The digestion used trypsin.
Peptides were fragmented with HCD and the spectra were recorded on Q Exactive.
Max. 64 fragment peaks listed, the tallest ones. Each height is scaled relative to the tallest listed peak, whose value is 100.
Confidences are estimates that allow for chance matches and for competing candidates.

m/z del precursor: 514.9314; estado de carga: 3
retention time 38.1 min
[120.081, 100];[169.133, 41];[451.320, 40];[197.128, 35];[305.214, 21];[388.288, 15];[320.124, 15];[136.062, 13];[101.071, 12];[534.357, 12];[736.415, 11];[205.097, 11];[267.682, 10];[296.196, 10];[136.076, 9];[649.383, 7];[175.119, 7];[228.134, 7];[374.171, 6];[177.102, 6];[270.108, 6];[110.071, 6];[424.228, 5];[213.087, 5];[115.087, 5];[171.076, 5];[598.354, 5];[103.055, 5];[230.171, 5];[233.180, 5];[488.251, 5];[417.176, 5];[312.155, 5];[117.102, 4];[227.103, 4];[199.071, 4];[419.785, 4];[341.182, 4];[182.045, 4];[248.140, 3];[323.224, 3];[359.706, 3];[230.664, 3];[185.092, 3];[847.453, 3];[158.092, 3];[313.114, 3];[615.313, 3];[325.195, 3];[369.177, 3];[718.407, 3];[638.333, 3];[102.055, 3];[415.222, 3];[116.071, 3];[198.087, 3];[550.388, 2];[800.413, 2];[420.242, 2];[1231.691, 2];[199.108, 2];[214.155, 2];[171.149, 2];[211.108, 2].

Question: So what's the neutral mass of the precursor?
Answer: 1541.772 Da, from (m/z − 1.00728) × 3.

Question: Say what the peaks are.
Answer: 101.07 [immonium Q]; 120.08 [immonium F]; 177.10 [a2]; 205.10 [b2]; 270.11 [internal GDP]; 296.20 [internal PVV]; 305.21 [cleaved tag]; 312.16 [internal DPV]; 320.12 [b3]; 369.18 [internal GDPV]; 417.18 [b4]; 451.32 [y1]; 534.36 [y2-CH4SO]; 598.35 [y2]; 615.31 [b6]; 649.38 [y3-CH4SO]; 736.42 [y4-CH4SO]; 800.41 [y4]

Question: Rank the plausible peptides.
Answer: FGDPVVQSDM[Oxidation]K[TMTpro], 0.99

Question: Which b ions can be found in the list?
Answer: b2, b3, b4 and b6.

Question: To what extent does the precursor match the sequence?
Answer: Theoretical m/z 514.9313; mass error +0.2 ppm.

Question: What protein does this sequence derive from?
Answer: Heat shock 70 kDa protein 1A (HSPA1A, P0DMV8), residues 78 to 88.

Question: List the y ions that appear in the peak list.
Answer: y1, y2 and y4.